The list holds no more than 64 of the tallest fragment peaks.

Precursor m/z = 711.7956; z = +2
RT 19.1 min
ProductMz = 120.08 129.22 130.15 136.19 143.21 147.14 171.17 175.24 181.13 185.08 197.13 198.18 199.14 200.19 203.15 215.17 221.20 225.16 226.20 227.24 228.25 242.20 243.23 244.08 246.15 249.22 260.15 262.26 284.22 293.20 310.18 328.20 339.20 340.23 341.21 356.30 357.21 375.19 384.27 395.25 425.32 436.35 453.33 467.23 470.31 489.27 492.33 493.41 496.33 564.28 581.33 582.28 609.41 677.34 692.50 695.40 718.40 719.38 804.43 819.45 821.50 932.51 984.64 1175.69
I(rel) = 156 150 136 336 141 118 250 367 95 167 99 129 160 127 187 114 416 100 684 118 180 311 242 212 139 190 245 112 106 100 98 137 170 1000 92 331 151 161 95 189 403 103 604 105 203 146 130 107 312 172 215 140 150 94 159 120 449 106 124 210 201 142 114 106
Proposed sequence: DSGDYEM(+15.99)ITGYR (prob. 99%)
Monoisotopic mass: 1421.5769 Da
Error: -0.2 ppm
Explained intensity: 19%
Protein match: glutamate dehydrogenase [NAD(P)(+)] (409253, A0A7M7ILW7)
Position in protein: 120-131
Species: Apis mellifera
Annotation:
| m/z | ion |
|---|---|
| 175.24 | y1 |
| 136.19 | immonium Y |
| 496.33 | y4 |
| 242.20 | b3-18 |
| 260.15 | b3 |
| 395.25 | y3 |
| 203.15 | b2 |
| 185.08 | b2-18 |
| 375.19 | b4 |
| 609.41 | y5 |

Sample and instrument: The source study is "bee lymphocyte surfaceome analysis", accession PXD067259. Organism of origin: Apis mellifera. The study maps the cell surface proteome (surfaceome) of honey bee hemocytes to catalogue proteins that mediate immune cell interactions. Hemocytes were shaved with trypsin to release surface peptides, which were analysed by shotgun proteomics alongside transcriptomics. The sample: material: hemocytes; extract: cell-surface tryptic shaving peptides. Proteolysis: trypsin. Instrument = Orbitrap Exploris 240; fragmentation = HCD. Fragments were measured at unit resolution, so match them within 0.5 m/z.